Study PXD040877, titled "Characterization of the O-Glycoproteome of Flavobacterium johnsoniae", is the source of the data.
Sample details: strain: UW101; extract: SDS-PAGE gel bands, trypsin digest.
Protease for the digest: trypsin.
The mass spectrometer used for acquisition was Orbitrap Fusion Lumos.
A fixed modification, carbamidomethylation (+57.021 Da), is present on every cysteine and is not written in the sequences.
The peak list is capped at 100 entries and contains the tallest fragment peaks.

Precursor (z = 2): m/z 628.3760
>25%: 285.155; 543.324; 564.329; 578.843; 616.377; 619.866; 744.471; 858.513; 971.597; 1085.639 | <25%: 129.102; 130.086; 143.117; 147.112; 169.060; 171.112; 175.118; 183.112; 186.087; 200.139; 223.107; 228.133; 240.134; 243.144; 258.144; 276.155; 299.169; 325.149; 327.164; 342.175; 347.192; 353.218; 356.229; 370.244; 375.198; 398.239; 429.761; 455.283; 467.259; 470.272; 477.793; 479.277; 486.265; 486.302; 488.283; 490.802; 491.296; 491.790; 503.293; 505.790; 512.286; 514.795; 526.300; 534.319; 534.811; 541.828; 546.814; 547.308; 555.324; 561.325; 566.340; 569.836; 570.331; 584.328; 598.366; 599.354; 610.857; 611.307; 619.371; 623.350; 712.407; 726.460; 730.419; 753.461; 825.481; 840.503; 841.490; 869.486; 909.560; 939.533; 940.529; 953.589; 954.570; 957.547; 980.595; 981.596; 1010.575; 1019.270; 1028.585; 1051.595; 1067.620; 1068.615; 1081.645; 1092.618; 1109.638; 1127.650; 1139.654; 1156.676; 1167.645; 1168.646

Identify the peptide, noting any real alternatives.
* VANINKLRAEK	very high

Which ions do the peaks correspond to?
y(1)-H2O = 129.102, y(1)-NH3 = 130.086, a(2) = 143.117, y(1) = 147.112, b(2) = 171.112, internal-AN = 186.087, internal-NI-CO = 200.139, internal-NI = 228.133, internal-NK = 243.144, y(2)-H2O = 258.144, y(2) = 276.155, b(3) = 285.155, internal-ANI = 299.169, internal-NIN = 342.175, y(3) = 347.192, internal-INK = 356.229, a(4) = 370.244, b(4) = 398.239, y(7)^2+ = 429.761, b(8)^2+ = 455.283, internal-NINK = 470.272, y(8)-NH3^2+ = 477.793, y(4)-NH3 = 486.265, y(8)^2+ = 486.302, b(9)^2+ = 490.802, y(4) = 503.293, b(5) = 512.286, y(9)-H2O^2+ = 534.319, y(9)-NH3^2+ = 534.811, y(9)^2+ = 543.324, b(10)-NH3^2+ = 546.814, b(10)^2+ = 555.324, y(10)-H2O^2+ = 569.836, y(10)-NH3^2+ = 570.331, y(10)^2+ = 578.843, y(5)-H2O = 598.366, y(5)-NH3 = 599.354, y(5) = 616.377, precursor-H2O^2+ = 619.371, precursor-NH3^2+ = 619.866, b(6)-NH3 = 623.350, y(6)-H2O = 726.460, y(6) = 744.471, b(7) = 753.461, y(7)-H2O = 840.503, y(7)-NH3 = 841.490, y(7) = 858.513, b(8) = 909.560, y(8)-H2O = 953.589, y(8)-NH3 = 954.570, y(8) = 971.597, b(9) = 980.595, y(9)-H2O = 1067.620, y(9)-NH3 = 1068.615, a(10) = 1081.645, y(9) = 1085.639, b(10)-NH3 = 1092.618, b(10) = 1109.638, y(10)-NH3 = 1139.654, y(10) = 1156.676

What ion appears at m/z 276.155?
The annotation at m/z 276.155 is y(2), which stands for the last 2 residues (EK), charge 1+.

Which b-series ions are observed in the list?
b2, b3, b4, b5, b7, b8, b9 and b10.

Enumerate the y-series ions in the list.
y1, y2, y3, y4, y5, y6, y7, y8, y9 and y10.